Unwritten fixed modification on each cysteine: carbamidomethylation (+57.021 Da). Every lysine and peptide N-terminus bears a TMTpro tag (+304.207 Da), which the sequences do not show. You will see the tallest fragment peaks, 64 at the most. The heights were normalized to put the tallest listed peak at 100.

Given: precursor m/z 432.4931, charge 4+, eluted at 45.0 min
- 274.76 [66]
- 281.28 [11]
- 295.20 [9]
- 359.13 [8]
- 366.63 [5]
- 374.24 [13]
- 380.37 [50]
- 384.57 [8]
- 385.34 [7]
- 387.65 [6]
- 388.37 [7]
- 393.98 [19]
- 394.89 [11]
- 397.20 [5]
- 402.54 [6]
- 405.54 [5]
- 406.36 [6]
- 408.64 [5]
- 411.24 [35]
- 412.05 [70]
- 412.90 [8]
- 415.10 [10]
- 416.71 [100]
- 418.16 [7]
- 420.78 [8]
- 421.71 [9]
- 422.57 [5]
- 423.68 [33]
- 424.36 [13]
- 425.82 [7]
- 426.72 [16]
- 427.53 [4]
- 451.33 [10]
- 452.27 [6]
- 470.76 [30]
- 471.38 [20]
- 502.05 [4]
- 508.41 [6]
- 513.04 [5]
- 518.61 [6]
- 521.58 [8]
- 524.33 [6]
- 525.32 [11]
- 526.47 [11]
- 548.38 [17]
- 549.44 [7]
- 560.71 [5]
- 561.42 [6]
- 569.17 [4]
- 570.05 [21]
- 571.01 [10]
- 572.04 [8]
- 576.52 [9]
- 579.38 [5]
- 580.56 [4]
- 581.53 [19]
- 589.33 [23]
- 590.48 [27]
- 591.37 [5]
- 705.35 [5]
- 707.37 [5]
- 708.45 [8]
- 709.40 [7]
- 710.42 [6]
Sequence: M[Oxidation]HPTPASHPK
Posterior probability: 95%
Matched intensity: 34% | Backbone bonds with an ion: 4 of 9 | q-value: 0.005
Fragment annotation: y2++ = 274.76; b2++ = 295.20; y8+++ = 380.37; a1 = 424.36; y1 = 451.33; y6++ = 470.76; y7++ or b7++ = 521.58; y2 = 548.38; y2 isotope = 549.44; y8++ = 570.05; b8-H2O++ = 581.53; b2 = 589.33; b8++ = 590.48

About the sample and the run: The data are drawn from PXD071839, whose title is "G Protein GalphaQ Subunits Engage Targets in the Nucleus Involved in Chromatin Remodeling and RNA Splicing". Organism(s): Homo sapiens. The sample: strain: HEK293A; material: cells; extract: streptavidin pulldown of biotinylated proteins; multiplexed conditions: Galphaq(Q209L)-TurboID, Galphaq(wild type)-TurboID, TurboID-CaaX control. The proteins underwent trypsin digestion. Spectra were recorded on Orbitrap Fusion using CID fragmentation. Low-resolution MS/MS; allow 0.5 m/z on fragment masses.